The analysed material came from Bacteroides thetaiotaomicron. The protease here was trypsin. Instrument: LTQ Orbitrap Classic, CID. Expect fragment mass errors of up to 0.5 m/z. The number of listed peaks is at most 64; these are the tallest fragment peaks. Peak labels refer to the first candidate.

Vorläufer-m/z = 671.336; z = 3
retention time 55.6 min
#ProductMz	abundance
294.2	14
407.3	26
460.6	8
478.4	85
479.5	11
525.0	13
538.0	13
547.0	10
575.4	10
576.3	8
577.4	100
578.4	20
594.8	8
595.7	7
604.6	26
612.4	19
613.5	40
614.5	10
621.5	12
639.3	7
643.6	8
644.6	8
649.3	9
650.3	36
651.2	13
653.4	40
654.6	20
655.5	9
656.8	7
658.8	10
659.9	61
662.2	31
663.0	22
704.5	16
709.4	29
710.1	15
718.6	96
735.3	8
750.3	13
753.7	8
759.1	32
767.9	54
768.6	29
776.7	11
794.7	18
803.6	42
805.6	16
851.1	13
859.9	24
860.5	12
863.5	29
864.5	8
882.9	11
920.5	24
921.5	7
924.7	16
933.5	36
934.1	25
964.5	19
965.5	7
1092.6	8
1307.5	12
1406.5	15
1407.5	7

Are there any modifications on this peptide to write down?
Yes. To report: oxidation on M16.

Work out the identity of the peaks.
294.2 is y2 +M(ox)K, 407.3 is y3 +L, 478.4 is y4 +A, 577.4 is y5 +V, 805.6 is y7 +EV, 920.5 is y8 +D, 525.0 is y9^2+ +Q, 575.4 is y10^2+ +T, 621.5 is b5, 750.3 is b6 +E, 863.5 is b7 +L, 964.5 is b8 +T, 1092.6 is b9 +Q, 547.0 is b9^2+, 604.6 is b10^2+ +D, 718.6 is b12^2+ +EV, 767.9 is b13^2+ +V, 803.6 is b14^2+ +A, 933.5 is b16^2+ +LM(ox), 538.0 is b9-H2O^2+, 659.9 is b11-H2O^2+, 709.4 is b12-H2O^2+, 759.1 is b13-H2O^2+, 851.1 is b15-H2O^2+, 924.7 is b16-H2O^2+, 859.9 is b15^2+ or y15-H2O^2+, 479.5 is y4 M+1, 578.4 is y5 M+1, 864.5 is b7 M+1, 921.5 is y8 M+1, 965.5 is b8 M+1

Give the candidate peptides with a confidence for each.
* KFTDEELTQDEVVALM(ox)K (near certain, 99%)

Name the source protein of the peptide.
Nitroreductase (nfrA1_2, A0A0N7I9S5), residues 16 to 32.

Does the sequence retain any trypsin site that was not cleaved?
The peptide has 1, after K1.

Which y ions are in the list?
y2, y3, y4, y5, y7, y8, y9 and y10.

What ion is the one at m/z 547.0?
Peak at m/z 547.0, assigned b9^2+: the first 9 residues (KFTDEELTQ), charge 2+.